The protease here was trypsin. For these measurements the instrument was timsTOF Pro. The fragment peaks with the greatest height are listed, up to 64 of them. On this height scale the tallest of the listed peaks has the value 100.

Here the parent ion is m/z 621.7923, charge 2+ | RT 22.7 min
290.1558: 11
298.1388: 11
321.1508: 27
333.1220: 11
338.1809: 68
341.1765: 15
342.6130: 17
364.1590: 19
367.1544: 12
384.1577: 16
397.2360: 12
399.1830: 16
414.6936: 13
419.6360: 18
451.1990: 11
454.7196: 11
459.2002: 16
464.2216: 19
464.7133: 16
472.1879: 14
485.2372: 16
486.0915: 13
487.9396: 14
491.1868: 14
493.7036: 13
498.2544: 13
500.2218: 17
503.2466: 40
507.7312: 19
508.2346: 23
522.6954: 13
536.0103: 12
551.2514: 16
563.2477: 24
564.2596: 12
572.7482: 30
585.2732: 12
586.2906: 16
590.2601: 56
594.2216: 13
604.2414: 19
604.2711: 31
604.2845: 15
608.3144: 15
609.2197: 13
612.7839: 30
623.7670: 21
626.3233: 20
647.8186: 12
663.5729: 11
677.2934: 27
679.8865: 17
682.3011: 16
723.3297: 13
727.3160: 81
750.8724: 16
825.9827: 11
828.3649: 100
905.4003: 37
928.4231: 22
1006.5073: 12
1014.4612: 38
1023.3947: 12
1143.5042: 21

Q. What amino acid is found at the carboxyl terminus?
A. R (arginine).

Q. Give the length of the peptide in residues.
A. Its length is 10 residues.

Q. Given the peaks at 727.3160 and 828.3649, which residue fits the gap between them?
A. Taking the difference yields 101.0489, in agreement with threonine (T), residue mass 101.0477.

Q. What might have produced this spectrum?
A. VESVTHHDYR
Confidence: high, 99%

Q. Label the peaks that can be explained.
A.
- 298.1388: b3-H2O+
- 321.1508: y2-NH3+
- 338.1809: y2+
- 364.1590: y5++
- 414.6936: y6++
- 464.2216: y7++
- 498.2544: b5-H2O+
- 507.7312: y8++
- 508.2346: y8++ 13C
- 563.2477: y9-H2O++
- 590.2601: y4+
- 612.7839: prec-H2O++
- 727.3160: y5+
- 828.3649: y6+
- 905.4003: b8+
- 1014.4612: y8+
- 1143.5042: y9+

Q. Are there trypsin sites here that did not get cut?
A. Zero missed sites.

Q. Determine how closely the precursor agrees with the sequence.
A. From the calculated m/z, 621.7967, an error of -7.1 ppm follows.